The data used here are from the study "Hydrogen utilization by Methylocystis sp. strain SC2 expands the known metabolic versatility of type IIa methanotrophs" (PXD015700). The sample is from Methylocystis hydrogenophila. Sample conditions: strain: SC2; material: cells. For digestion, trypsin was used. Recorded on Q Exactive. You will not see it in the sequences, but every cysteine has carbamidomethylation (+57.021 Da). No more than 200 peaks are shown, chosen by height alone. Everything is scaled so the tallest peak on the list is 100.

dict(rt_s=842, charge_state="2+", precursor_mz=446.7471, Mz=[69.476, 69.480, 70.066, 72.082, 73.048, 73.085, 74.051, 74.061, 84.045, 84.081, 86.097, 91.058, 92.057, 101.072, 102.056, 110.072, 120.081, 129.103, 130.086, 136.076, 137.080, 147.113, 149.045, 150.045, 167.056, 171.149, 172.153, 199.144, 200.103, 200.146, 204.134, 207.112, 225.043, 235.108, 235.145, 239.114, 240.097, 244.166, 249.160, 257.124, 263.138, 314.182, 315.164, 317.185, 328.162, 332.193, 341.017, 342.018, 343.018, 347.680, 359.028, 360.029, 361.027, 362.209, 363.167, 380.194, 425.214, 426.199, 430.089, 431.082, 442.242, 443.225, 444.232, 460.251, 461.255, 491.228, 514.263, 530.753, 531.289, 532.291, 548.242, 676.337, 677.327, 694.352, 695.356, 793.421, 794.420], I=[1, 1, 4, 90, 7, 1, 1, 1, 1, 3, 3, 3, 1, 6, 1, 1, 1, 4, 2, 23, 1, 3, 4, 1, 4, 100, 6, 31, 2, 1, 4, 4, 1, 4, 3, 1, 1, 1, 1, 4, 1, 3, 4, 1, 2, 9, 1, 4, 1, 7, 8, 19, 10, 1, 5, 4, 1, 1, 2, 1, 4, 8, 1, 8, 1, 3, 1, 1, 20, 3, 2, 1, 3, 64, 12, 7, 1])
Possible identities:
1. VVYAQQGK | 99%
Modifications: none
Calculated mass: 891.4814 Da
Precursor mass error: -2.0 ppm
Protein match: Large ribosomal subunit protein bL35 (rpmI, A0A3G8M7Q8)
Observed mass: 891.480 Da
Residues whose order the peaks leave open: none
Assignments:
m/z 147.113: y1
m/z 204.134: y2
m/z 332.193: y3
m/z 460.251: y4
m/z 531.289: y5
m/z 694.352: y6
m/z 347.680: y6^2
m/z 793.421: y7
m/z 199.144: b2
m/z 362.209: b3
m/z 129.103: y1-H2O
m/z 130.086: y1-NH3
m/z 314.182: y3-H2O
m/z 315.164: y3-NH3
m/z 442.242: y4-H2O
m/z 443.225: y4-NH3
m/z 514.263: y5-NH3
m/z 677.327: y6-NH3
m/z 171.149: a2
m/z 200.103: int AQ
m/z 207.112: int YA-CO
m/z 235.108: int YA
m/z 235.145: int VY-CO
m/z 257.124: int QQ
m/z 263.138: int VY
m/z 328.162: int AQQ
m/z 363.167: int YAQ
m/z 491.228: int YAQQ
m/z 72.082: imm(V)
m/z 84.045: imm(Q-NH3)
m/z 84.081: imm(K-NH3)
m/z 101.072: imm(Q)
m/z 136.076: imm(Y)
m/z 73.085: imm(V)+i
m/z 137.080: imm(Y)+i
m/z 172.153: a2+i
m/z 200.146: b2+i
m/z 444.232: y4-NH3+i
m/z 461.255: y4+i
m/z 532.291: y5+i
m/z 695.356: y6+i
m/z 794.420: y7+i